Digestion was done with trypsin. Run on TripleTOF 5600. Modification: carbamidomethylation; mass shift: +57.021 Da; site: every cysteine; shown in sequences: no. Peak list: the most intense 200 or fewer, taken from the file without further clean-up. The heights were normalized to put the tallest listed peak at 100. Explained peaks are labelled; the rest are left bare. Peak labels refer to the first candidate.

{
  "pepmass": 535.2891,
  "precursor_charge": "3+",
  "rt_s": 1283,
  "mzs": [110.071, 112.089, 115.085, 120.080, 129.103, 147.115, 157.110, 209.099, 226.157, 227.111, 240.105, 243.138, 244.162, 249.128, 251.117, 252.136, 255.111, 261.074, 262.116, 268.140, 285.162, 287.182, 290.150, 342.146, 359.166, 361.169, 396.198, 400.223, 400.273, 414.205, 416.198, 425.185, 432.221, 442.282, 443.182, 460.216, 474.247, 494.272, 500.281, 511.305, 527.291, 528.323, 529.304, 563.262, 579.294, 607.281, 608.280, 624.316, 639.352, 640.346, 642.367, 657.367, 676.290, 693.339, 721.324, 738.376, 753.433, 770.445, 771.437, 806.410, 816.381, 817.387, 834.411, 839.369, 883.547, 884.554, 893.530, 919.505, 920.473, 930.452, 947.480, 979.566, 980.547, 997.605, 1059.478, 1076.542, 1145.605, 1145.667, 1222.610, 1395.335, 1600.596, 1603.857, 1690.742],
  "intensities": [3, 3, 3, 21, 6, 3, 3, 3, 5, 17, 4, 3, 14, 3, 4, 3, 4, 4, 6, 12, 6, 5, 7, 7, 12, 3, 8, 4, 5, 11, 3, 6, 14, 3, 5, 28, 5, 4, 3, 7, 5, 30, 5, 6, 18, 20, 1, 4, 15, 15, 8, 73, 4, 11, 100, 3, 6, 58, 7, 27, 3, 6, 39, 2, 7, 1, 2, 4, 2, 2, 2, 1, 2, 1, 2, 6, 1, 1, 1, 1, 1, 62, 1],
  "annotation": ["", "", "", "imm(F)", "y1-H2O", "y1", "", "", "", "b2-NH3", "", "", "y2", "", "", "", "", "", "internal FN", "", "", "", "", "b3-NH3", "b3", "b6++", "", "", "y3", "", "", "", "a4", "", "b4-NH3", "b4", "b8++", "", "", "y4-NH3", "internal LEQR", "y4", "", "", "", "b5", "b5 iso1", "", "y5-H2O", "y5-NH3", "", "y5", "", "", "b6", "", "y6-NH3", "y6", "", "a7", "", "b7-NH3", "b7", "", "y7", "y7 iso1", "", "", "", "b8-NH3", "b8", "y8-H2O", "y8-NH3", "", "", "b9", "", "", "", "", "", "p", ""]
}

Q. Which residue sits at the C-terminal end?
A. The residue is lysine (K).

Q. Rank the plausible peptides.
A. SRDTFNLLEQRPK
Posterior probability: 99%
Not ruled out: none in contention

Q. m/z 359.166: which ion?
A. What appears at m/z 359.166 is b3, namely the first 3 residues (SRD), charge 1+.

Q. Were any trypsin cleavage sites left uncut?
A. Count: 1. Location: after R2.